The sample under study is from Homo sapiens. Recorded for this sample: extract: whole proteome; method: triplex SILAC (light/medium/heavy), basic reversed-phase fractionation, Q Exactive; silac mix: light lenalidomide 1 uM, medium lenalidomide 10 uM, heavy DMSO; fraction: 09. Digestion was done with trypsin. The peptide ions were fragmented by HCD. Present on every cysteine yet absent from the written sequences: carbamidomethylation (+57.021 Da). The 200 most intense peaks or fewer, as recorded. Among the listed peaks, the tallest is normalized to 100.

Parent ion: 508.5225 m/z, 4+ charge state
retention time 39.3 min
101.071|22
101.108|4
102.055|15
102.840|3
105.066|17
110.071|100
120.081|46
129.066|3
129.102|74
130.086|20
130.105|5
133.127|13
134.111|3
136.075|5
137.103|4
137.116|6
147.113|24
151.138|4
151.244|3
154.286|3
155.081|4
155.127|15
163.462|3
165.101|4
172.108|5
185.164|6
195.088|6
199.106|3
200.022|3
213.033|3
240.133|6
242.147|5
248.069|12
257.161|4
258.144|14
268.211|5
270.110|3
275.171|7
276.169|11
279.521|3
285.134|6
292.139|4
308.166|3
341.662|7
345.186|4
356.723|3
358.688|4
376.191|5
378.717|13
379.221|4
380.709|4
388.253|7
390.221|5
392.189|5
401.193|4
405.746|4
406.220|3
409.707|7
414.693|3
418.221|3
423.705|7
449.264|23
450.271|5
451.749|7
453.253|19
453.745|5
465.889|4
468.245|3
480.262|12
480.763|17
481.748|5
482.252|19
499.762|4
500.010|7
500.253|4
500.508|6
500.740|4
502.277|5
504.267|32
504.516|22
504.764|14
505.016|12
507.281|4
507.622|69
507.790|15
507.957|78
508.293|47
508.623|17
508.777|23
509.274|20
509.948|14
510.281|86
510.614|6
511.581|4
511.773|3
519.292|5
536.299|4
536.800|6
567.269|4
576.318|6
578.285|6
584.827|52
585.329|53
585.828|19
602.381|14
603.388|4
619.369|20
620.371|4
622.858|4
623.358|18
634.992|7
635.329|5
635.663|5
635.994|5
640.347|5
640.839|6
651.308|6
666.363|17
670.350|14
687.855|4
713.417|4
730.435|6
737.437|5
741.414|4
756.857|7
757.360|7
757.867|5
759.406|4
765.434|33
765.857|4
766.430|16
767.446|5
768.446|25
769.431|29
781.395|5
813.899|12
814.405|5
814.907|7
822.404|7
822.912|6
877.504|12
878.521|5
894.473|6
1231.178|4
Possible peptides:
#1 KFKDNTEPGHFQTLLQK (0.99)
Modified residues: none
Precursor mass error: +1.2 ppm
Protein: TBC1 domain family member 2B (TBC1D2B, Q9UPU7)
Protein's organism: Homo sapiens
Assigned peaks:
101.071  Imm-Q
101.108  a1
102.055  Imm-E
110.071  Imm-H
120.081  Imm-F
129.102  y1-H2O
130.086  y1-NH3
130.105  y1-H2O iso1
147.113  y1
257.161  y2-H2O
258.144  y2-NH3
275.171  y2
276.169  b2
292.139  int(PGH)
308.166  b5-H2O 2+
356.723  y6-H2O 2+
358.688  b6-H2O 2+
388.253  y3
390.221  y10 3+
423.705  b7-NH3 2+
500.253  b9-H2O 2+
500.740  b9-NH3 2+
504.267  precursor-NH3 4+
504.516  precursor-NH3 4+ iso1
504.764  precursor-NH3 4+ iso2
505.016  precursor-NH3 4+ iso3
519.292  b4
536.299  y9 2+
576.318  y10-NH3 2+
584.827  y10 2+
585.329  y10 2+ iso1
585.828  y10 2+ iso2
602.381  y5
603.388  y5 iso1
634.992  y16 3+
635.329  y16 3+ iso1
635.663  y16 3+ iso2
635.994  y16 3+ iso3
640.347  y11-H2O 2+
640.839  y11-NH3 2+
651.308  b11 2+
713.417  y6-NH3
730.435  y6
756.857  b13-H2O 2+
757.360  b13-NH3 2+
757.867  b13-NH3 2+ iso1
765.857  b13 2+
813.899  b14-NH3 2+
814.405  b14-NH3 2+ iso1
814.907  b14-NH3 2+ iso2
822.404  b14 2+
822.912  b14 2+ iso1
877.504  y7